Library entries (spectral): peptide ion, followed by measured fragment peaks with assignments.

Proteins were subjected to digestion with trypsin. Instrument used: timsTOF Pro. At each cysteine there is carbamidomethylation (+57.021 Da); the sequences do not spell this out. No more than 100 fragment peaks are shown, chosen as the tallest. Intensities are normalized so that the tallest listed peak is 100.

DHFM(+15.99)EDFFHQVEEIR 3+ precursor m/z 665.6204
257.131	71
400.160	36 = b3
422.212	30
455.730	43
457.179	18
491.222	15
498.732	26
503.685	26
513.050	23
530.772	21
533.281	34
539.158	28
540.715	41
555.052	3
556.007	12
559.650	42
566.224	29
570.548	22
580.978	25
582.263	6
583.291	25
585.543	3
595.233	12
602.725	31 = b9-18^2
603.802	36
612.224	32
625.282	12
627.614	100
632.611	42
644.956	37
645.356	57 = y5
660.015	29
660.618	21
660.802	3
667.318	40
668.975	19
676.261	61
677.368	22
680.407	20
690.191	6
706.292	19
709.305	28
715.342	7
724.836	34 = y11^2
741.330	6
766.351	37
773.419	33 = y6
782.371	16
783.308	15
791.258	92 = b6
801.412	24
825.923	26
834.942	30
837.391	18
839.886	26
870.439	33
872.393	33
883.429	21
910.462	26 = y7
911.465	28 = y7 M+1
954.461	9
993.393	16
993.684	12
993.700	3
994.087	10
1057.539	23 = y8
1076.353	14
Confidence in the match: 0.99

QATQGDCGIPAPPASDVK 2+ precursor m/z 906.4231
295.106	7
301.146	9 = b3
329.163	4
361.212	5 = y3
410.165	6
424.259	4
429.206	4 = b4
443.181	7
446.178	4
448.234	20 = y4
450.237	7
468.165	5
468.207	5 = b5-18
469.196	7 = b5-17
490.208	4
520.200	4
567.272	5 = internal PPASDV
583.243	4 = b6-18
584.229	13 = b6-17
601.255	8 = b6
602.247	4
603.262	4
616.308	4
617.325	8
620.807	4
631.235	5
656.299	4
664.243	9
666.259	4
708.290	6
710.261	4
710.285	7
713.372	71 = y7
717.251	4
717.810	5
727.286	4
732.294	10
734.295	4
747.358	4 = y15-18^2
763.289	5
783.786	5
784.237	4
784.402	4 = y8
785.256	4
801.277	5 = b8-17
802.276	12
803.335	6
807.878	4
814.316	5
815.882	4
826.217	6
837.373	12
849.850	4
850.394	5
857.900	4
859.397	10
859.899	13
869.315	5
875.852	7
876.828	6
881.430	6
881.459	100 = y9
884.387	6
886.362	13
887.241	4
888.847	5
890.884	5
893.388	17
896.339	4
896.836	7
897.418	37 = precursor-18^2
898.375	5
898.901	4
899.384	5
899.857	4
899.924	5
900.786	4
908.381	20
908.847	4
908.903	79
909.323	5
909.458	4
913.372	30 = b9-18
914.363	17 = b9-17
915.206	4
915.346	8
916.360	9
916.381	7
918.471	4
931.380	53 = b9
933.416	4
934.377	4
994.550	6 = y10
997.459	5
1011.362	4
1051.576	4 = y11
1082.427	4 = b11-17
1099.473	15 = b11
1293.491	4
1495.706	4
Confidence in the match: 0.99

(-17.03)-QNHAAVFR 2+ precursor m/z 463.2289
221.090	6
231.040	5
235.075	4
242.139	5
245.170	4
266.019	4
274.586	5
298.191	4
305.159	16 = y2-17
306.118	8
311.106	6
318.115	4
321.158	6
329.090	4
329.113	5
333.169	5
335.073	4
335.141	13 = a3
337.140	6
346.109	7 = b3-17
352.141	5
353.169	4
356.032	4
356.688	5
363.128	6
363.139	14 = b3
364.113	6
364.664	4
366.134	4
371.670	6
375.080	4
379.231	4
388.170	5
393.133	5
394.250	5
395.144	4
399.704	5
400.667	7
417.137	5
418.960	3
421.249	4 = y3
422.130	5
427.647	4
428.238	4
429.209	4
433.190	4
434.173	26 = b4
435.265	4
436.274	5
450.271	4
454.227	5 = precursor-18^2
454.728	8
455.216	6
477.220	5
483.121	5
492.290	45 = y4
493.282	5
502.268	4
505.210	22 = b5
505.290	4
507.211	5
508.317	4
510.229	4
520.291	4
532.276	5
544.322	4
563.321	100 = y5
564.331	10
565.727	5
573.312	6
576.182	4
576.282	4 = a6
577.285	6
580.071	6
587.263	4 = b6-17
598.323	5
601.347	4
604.272	16 = b6
615.346	4
633.241	4
636.323	4
655.384	4
663.220	5
679.284	4
680.348	7
681.268	4
683.510	5
684.361	6
700.380	47 = y6
712.274	4
725.378	4
726.354	4
744.386	7
781.278	5
796.353	4
797.290	4
815.403	7
816.429	4
830.358	4
979.440	5
Confidence in the match: 0.98

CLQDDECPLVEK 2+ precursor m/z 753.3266
240.081	20
246.147	33
258.143	20 = y2-18
293.112	18
321.152	22
330.182	20
353.064	19
374.181	18 = a3
375.231	19
376.165	18
402.179	39 = b3
405.677	19
423.120	20
423.196	18
449.189	47
450.217	17
470.142	16
501.218	18
504.133	17
531.246	25
544.237	27 = y9-17^2
545.585	18
564.756	22
565.689	17
581.194	27
585.331	17
585.357	50 = y5
589.270	18
593.705	21
599.259	23
599.291	18
612.251	16
615.247	21
619.294	54
623.588	16
623.763	16
626.088	19
630.134	27
630.263	31
631.789	25
634.791	16
640.257	18
640.765	25
648.192	18
670.767	24
680.290	17
682.260	20
694.249	21
700.268	21
710.840	24
713.684	36
713.837	26
714.280	26
717.533	17
723.334	23
724.690	20
728.293	18
732.777	25
733.263	38
735.319	20
741.374	22
744.323	61 = precursor-18^2
744.343	18
744.805	19
745.397	32 = y6
745.811	36
755.291	57
755.854	36
756.316	18
758.076	19
798.362	16
813.192	20
841.306	20
844.404	21
868.275	16
874.427	50 = y7
908.568	17
913.426	17
917.343	26
922.289	17
942.557	19
945.306	17
946.386	20
947.409	24
948.390	37
958.376	26
1073.545	17
1086.467	17 = y9-18
1090.498	16
1104.452	53
1104.480	37 = y9
1105.480	100
1106.539	20
1117.454	17
1198.496	18
1215.507	26 = y10-17
1230.510	20 = b10
1232.508	17
1232.531	60 = y10
1233.530	63 = y10 M+1
Confidence in the match: 0.99